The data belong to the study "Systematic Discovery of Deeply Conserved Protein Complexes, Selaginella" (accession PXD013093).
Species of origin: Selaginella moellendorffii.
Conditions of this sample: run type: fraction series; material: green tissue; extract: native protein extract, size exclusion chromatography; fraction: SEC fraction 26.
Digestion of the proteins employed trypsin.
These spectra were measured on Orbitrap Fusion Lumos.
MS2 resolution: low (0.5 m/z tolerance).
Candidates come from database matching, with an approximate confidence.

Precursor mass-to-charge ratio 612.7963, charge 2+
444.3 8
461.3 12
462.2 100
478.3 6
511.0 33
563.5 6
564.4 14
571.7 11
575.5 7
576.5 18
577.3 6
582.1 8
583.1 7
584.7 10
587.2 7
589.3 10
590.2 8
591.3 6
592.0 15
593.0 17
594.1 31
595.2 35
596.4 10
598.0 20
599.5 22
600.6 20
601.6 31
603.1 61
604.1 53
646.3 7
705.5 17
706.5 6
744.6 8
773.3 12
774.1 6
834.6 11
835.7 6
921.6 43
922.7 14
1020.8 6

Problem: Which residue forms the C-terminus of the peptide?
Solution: Residue: arginine (R).

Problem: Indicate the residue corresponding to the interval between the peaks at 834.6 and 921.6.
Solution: Between the peaks lies a gap of 87.0, matching serine (S), for which the residue mass is 87.0.

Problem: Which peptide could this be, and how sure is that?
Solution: GFVSEEESGKR
Reliability: high, 99%

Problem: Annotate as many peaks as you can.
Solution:
ion	m/z
y9++	511.0
y10-H2O++	575.5
y5	576.5
y5 13C	577.3
y10++	584.7
y6	705.5
y6 13C	706.5
y7	834.6
y7 13C	835.7
y8	921.6
y8 13C	922.7
y9	1020.8

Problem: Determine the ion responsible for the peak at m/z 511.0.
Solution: The ion y9++ accounts for m/z 511.0: the last 9 residues (VSEEESGKR), charge 2+.

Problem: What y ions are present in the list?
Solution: y5, y6, y7, y8, y9 and y10.